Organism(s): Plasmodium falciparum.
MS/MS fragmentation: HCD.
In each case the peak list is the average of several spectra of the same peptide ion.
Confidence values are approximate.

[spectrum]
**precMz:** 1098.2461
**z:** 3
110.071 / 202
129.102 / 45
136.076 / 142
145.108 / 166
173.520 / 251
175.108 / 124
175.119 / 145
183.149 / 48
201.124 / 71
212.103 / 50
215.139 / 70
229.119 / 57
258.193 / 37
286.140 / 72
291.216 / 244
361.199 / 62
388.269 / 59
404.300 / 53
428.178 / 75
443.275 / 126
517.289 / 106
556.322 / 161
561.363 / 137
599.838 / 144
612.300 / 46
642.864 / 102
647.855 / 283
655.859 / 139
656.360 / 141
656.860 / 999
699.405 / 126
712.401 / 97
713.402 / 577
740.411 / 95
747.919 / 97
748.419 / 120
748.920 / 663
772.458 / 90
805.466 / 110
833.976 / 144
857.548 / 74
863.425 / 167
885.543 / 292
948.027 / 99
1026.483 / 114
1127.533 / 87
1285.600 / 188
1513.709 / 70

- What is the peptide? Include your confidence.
  (itraq4)-GSK(itraq4)PNLPESNIAIGIDLGTTYSC(cam)VGVWR - near certain

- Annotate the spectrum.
  - 136.076: immonium Y
- 145.108: whole tag
- 175.119: y1
- 201.124: internal ID-CO
- 212.103: internal PN
- 229.119: internal ID
- 286.140: internal GID
- 361.199: y2
- 428.178: internal PESN
- 443.275: b6 2+
- 517.289: y4
- 556.322: b8 2+
- 561.363: b3
- 599.838: b9 2+
- 612.300: internal PESNIA
- 647.855: b10-H2O 2+
- 656.860: b10 2+
- 713.402: b11 2+
- 740.411: b12-NH3 2+
- 748.920: b12 2+
- 772.458: b5
- 805.466: b13 2+
- 833.976: b14 2+
- 857.548: a6
- 863.425: y7
- 885.543: b6
- 948.027: b16 2+
- 1026.483: y8
- 1127.533: y9
- 1285.600: y11
- 1513.709: y13